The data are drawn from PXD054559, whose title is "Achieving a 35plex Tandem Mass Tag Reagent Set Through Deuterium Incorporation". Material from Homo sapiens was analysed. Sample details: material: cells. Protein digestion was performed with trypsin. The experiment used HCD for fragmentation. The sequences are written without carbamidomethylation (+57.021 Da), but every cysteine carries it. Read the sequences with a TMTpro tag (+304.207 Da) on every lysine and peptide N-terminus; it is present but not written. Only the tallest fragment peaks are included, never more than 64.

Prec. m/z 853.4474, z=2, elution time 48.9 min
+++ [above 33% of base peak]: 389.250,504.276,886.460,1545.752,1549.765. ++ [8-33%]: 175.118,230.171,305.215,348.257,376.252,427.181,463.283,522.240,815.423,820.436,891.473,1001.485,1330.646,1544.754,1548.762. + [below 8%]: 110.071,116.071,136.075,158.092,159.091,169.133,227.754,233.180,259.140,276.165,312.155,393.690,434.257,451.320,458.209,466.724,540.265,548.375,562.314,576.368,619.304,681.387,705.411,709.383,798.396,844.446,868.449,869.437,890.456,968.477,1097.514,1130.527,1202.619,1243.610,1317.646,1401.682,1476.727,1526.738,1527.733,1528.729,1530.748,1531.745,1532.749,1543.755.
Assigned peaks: 158.092 (y(1)-NH3+) | 175.118 (y(1)+) | 259.140 (y(2)-NH3+) | 276.165 (y(2)+) | 305.215 (whole tag) | 312.155 (int(PVD)) | 348.257 (a(1)+) | 376.252 (b(1)+) | 389.250 (y(3)+) | 427.181 (int(PVDD)) | 463.283 (b(2)+) | 504.276 (y(4)+) | 540.265 (int(PVDDL)) | 548.375 (a(3)+) | 576.368 (b(3)+) | 619.304 (y(5)+) | 705.411 (b(4)+) | 798.396 (y(7)-NH3+) | 815.423 (y(7)+) | 820.436 (b(5)+) | 844.446 (precursor-H2O++) | 868.449 (y(8)-H2O+) | 869.437 (y(8)-NH3+) | 886.460 (y(8)+) | 891.473 (b(6)+) | 1001.485 (y(9)+) | 1130.527 (y(10)+) | 1202.619 (b(9)+) | 1243.610 (y(11)+) | 1317.646 (b(10)+) | 1330.646 (y(12)+)
Top hit: ASLEDAPVDDLTR
Match confidence: 0.99
Mods: only the fixed ones; Molecular formula: C66[13C]7H121N17[15N]2O27; Intensity explained: 64%; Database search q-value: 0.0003; Protein: Zinc finger CCCH-type antiviral protein 1 (ZC3HAV1, Q7Z2W4); Residues: 283-295; Species: Homo sapiens; Precursor neutral mass: 1704.880 Da